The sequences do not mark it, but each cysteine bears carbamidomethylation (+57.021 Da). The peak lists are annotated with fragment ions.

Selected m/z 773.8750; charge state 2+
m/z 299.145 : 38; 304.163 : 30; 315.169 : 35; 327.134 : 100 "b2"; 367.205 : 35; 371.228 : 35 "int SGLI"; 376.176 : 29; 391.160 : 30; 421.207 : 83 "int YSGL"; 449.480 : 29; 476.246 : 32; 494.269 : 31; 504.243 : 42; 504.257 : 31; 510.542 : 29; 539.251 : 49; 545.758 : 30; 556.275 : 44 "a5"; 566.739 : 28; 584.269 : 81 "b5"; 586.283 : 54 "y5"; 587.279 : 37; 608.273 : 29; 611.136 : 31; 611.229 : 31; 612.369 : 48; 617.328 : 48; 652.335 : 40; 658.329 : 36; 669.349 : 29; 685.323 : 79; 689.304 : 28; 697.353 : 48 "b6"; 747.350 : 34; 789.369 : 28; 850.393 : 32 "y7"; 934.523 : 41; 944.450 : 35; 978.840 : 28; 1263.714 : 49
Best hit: YYSGLIYTYSGLF (prob. 0.80)

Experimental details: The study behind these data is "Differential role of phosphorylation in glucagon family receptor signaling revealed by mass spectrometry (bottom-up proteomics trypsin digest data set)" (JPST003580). Species: Homo sapiens. Sample conditions: strain: FreeStyle 293-F; material: cells; treatment: glucagon (1-29); dose: 1 µM; time: 10 min. The digest was prepared with trypsin.